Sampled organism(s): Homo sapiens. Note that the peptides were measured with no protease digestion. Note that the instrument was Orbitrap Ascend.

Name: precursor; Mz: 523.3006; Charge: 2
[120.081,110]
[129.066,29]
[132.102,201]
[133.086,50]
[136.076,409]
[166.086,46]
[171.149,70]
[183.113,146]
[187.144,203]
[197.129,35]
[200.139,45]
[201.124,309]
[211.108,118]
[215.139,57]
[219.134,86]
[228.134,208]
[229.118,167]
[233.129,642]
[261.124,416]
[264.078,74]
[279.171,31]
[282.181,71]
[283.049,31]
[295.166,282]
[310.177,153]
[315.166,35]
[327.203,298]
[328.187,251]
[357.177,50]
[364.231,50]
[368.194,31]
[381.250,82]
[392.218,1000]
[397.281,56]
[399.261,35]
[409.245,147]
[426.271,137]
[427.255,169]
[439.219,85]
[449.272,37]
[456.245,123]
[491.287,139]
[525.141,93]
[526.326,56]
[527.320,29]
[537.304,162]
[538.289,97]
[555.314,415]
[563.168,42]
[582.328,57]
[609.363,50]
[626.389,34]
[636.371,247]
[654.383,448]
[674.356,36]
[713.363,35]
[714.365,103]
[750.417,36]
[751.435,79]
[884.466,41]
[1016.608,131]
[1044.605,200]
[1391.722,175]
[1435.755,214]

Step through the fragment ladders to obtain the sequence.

Charge 2+ and m/z 523.3006 put the neutral mass of the precursor at 1044.587 Da.

Beginning at water plus a proton (19.018), read the y ions from the C-terminus:
y1 132.102: +113.084 = L/I
y2 295.166: +163.064 = Y
y3 392.218: +97.052 = P
y4 491.287: +99.069 = V
Spacing between the final y ion and MH+: 554.31 = a stretch of undetermined residues

Here is the b series, read from the N-terminus and starting from a proton (1.007):
b2 229.118: +228.111 = a gap consistent with D + L/I, or E + V, or M + P
b3 328.187: +99.069 = V
b4 427.255: +99.068 = V
b5 555.314: +128.059 = Q
b6 654.383: +99.069 = V
b7 751.435: +97.052 = P
Taking water and the last b ion from MH+ leaves 276.15 = a gap consistent with L/I + Y

Combined: [gap 228.111]VVQVPYL. These steps give only the mass of each gap. Mass does not tell L from I, so L stands for either.

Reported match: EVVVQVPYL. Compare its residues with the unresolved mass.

The gap of 228.111 is EV, calculated 228.111.
The peptide's calculated mass is 1044.586 Da.

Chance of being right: 0.99
Annotated peaks:
m/z 132.10: y1
m/z 295.17: y2
m/z 392.22: y3
m/z 491.29: y4
m/z 229.12: b2
m/z 328.19: b3
m/z 427.26: b4
m/z 555.31: b5
m/z 654.38: b6
m/z 751.44: b7
m/z 211.11: b2-H2O
m/z 310.18: b3-H2O
m/z 409.25: b4-H2O
m/z 537.30: b5-H2O
m/z 538.29: b5-NH3
m/z 636.37: b6-H2O
m/z 201.12: a2
m/z 399.26: a4
m/z 527.32: a5
m/z 626.39: a6
m/z 197.13: VP internal
m/z 200.14: VQ-CO internal
m/z 228.13: VQ internal
m/z 233.13: PY-CO internal
m/z 261.12: PY internal
m/z 327.20: VVQ internal
m/z 426.27: VVVQ internal
m/z 136.08: Y immonium